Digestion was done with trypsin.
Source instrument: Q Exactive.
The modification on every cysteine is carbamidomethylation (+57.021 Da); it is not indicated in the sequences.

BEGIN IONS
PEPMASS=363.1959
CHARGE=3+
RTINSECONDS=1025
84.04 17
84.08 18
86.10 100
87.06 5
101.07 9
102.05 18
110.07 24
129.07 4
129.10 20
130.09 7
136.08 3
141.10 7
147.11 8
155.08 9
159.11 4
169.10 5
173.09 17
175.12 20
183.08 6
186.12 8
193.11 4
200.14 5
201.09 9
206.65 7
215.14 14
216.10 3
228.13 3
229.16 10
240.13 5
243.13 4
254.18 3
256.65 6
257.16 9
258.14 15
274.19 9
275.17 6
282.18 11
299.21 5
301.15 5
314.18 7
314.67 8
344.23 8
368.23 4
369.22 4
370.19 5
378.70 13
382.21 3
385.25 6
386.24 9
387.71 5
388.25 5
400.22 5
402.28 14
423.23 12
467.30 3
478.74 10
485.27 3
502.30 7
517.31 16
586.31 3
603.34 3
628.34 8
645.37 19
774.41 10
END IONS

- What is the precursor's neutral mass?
  The m/z less the proton mass (1.00728), all multiplied by 3, is 1086.566 Da.

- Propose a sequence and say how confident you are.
  LEAEQDKVR
Certainty: 0.99

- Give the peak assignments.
  175.12 = y1; 274.19 = y2; 402.28 = y3; 517.31 = y4; 645.37 = y5; 774.41 = y6; 387.71 = y6++; 423.23 = y7++; 243.13 = b2; 257.16 = y2-NH3; 385.25 = y3-NH3; 628.34 = y5-NH3; 314.18 = y5-H2O++; 314.67 = y5-NH3++; 378.70 = y6-H2O++; 478.74 = y8-H2O++; 215.14 = a2; 173.09 = EA-CO internal; 183.08 = EA-H2O internal; 201.09 = EA internal; 84.04 = imm. E-H2O; 84.08 = imm. K-NH3; 86.10 = imm. L/I; 101.07 = imm. Q; 102.05 = imm. E

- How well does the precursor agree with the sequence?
  Theoretical m/z = 363.1963, thus error = -1.0 ppm.

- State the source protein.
  RRBP1 (MEDL_53555, A0A8S3U668), residues 70 to 78.

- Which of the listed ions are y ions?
  y1, y2, y3, y4, y5, y6 and y7.

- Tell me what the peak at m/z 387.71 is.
  m/z 387.71 is due to y6++, that is, the last 6 residues (EQDKVR), charge 2+.